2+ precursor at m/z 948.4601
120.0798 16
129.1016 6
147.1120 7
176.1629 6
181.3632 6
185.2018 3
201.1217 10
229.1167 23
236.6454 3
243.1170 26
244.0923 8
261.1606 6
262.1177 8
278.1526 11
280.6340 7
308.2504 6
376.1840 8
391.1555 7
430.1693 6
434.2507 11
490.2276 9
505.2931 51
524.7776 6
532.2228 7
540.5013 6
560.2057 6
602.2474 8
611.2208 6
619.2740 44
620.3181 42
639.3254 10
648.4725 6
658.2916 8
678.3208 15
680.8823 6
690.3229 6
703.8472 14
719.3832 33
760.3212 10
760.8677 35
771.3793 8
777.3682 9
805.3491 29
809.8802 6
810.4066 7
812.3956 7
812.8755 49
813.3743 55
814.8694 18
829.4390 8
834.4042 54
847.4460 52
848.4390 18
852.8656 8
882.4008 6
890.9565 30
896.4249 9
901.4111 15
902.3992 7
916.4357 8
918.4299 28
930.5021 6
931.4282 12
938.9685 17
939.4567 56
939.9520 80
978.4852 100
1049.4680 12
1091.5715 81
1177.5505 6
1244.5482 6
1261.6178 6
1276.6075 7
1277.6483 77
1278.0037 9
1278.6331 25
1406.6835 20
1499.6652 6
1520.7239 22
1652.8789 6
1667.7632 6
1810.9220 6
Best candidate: DLFNEWLMQVDARMK
Posterior probability: 99%
Modified residues: none; Precursor mass error: -0.7 ppm; Share of listed intensity explained: 69%; Bonds covered: 14 of 14; Observed mass: 1894.906 Da; Order taken from the database: none
Peak identities: 120.0798 immonium F; 129.1016 y1-H2O; 147.1120 y1; 201.1217 a2; 229.1167 b2; 244.0923 internal NE; 261.1606 internal LF; 262.1177 internal FN; 278.1526 y2; 376.1840 b3; 430.1693 internal NEW; 434.2507 y3; 490.2276 b4; 505.2931 y4; 602.2474 b5-NH3; 619.2740 b5; 620.3181 y5; 639.3254 y10++; 703.8472 y11++; 719.3832 y6; 760.8677 y12++; 805.3491 b6; 809.8802 b13++; 829.4390 y7-H2O; 834.4042 y13++; 847.4460 y7; 890.9565 y14++; 901.4111 b7-NH3; 918.4299 b7; 939.4567 precursor-H2O++; 939.9520 precursor-NH3++; 978.4852 y8; 1049.4680 b8; 1091.5715 y9; 1177.5505 b9; 1276.6075 b10; 1277.6483 y10; 1406.6835 y11; 1520.7239 y12

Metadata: Sample details: run type: standard. Note that fragmentation was by HCD. The sample consists of synthetic peptides.